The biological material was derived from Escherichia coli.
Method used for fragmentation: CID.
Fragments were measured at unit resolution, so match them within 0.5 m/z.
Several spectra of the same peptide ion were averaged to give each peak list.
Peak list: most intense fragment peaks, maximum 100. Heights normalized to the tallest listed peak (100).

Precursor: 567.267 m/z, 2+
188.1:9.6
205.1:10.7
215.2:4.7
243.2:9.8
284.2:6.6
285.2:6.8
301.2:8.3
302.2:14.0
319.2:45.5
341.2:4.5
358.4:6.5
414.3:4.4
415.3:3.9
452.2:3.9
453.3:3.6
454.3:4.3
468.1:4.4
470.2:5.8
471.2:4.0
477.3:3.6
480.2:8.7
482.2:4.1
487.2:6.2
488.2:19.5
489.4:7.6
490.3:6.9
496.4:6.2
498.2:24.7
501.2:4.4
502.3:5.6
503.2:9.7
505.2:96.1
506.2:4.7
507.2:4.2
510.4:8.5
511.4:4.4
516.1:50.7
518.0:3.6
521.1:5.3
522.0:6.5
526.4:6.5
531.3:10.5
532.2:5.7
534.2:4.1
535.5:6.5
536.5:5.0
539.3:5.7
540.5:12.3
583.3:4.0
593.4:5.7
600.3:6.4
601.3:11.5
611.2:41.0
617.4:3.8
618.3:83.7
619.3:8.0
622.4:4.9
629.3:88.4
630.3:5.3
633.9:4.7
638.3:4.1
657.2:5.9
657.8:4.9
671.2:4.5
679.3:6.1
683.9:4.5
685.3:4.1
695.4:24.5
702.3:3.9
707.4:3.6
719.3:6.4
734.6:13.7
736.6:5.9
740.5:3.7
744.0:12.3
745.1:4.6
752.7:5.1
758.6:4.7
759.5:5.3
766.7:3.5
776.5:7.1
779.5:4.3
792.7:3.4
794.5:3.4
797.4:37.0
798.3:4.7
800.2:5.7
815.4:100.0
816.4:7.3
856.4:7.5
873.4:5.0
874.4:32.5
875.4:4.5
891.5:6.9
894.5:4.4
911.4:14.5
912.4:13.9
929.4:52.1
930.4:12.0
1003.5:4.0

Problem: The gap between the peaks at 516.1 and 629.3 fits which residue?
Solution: The gap comes to 113.2. The residue that fits is leucine or isoleucine (L/I), residue mass 113.1.

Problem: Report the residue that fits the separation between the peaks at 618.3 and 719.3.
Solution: The spacing comes out at 101.0. That corresponds to threonine (T), residue mass 101.0.

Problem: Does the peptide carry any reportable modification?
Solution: Modifications to report: none.

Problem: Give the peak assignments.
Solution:
mz,ion
205.1,y1 +W
319.2,y2 +N
505.2,y3 +W
618.3,y4 +L
719.3,y5 +T
243.2,b2 +LE
516.1,b5 +DGT
629.3,b6 +L
815.4,b7 +W
929.4,b8 +N
188.1,y1-NH3
301.2,y2-H2O
302.2,y2-NH3
487.2,y3-H2O
702.3,y5-NH3
873.4,y7-H2O
874.4,y7-NH3
498.2,b5-H2O
797.4,b7-H2O
911.4,b8-H2O
215.2,a2
488.2,y3-NH3 or a5
601.3,y4-NH3 or a6
506.2,y3 M+1
619.3,y4 M+1
630.3,b6 M+1
798.3,b7-H2O M+1
816.4,b7 M+1
875.4,y7-NH3 M+1
930.4,b8 M+1

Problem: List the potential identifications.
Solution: LEDGTLWNW (almost certain)

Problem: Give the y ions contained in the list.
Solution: y1, y2, y3, y4 and y5.

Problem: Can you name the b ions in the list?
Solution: b2, b5, b6, b7 and b8.

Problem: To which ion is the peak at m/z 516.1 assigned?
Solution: mz=516.1; ion=b5; description=the first 5 residues (LEDGT), charge 1+